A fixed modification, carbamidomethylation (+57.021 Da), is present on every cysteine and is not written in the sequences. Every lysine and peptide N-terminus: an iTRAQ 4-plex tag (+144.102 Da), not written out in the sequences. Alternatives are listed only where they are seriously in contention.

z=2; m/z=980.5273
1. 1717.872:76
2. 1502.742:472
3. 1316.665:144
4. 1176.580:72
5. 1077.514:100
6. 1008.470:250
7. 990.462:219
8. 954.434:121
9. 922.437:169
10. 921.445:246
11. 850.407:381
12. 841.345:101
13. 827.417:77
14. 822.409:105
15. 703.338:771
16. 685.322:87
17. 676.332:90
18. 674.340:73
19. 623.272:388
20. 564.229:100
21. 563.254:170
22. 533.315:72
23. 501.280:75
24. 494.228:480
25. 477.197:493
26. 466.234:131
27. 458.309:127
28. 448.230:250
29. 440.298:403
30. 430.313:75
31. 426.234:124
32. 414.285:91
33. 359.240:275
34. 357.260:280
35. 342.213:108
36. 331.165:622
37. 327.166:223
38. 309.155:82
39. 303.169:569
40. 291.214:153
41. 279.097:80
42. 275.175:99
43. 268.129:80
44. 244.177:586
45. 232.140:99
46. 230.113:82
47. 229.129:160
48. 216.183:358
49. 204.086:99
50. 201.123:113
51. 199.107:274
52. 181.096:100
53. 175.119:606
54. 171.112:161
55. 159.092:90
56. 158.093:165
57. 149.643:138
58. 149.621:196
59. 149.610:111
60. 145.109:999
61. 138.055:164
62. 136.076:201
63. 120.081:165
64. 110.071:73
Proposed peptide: VLTPTQVMNRPSSISW - 0.65
Precursor neutral mass: 1959.040 Da
Explained peaks: 676.332: y6; 1077.514: y9; 1176.580: y10; 1502.742: y13; 244.177: b1; 357.260: b2; 458.309: b3; 440.298: b3-H2O; 216.183: a1; 430.313: a3; 309.155: int PTQ-H2O; 327.166: int PTQ; 426.234: int PTQV; 159.092: immonium W; 145.109: whole tag

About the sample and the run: Species: Mus musculus. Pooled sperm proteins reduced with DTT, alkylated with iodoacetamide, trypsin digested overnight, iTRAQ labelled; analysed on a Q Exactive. Recorded for this sample: material: sperm; itraq mix: Cmtm4 knockout and wild type. Enzymatic digestion was performed using trypsin. The instrument used was Q Exactive.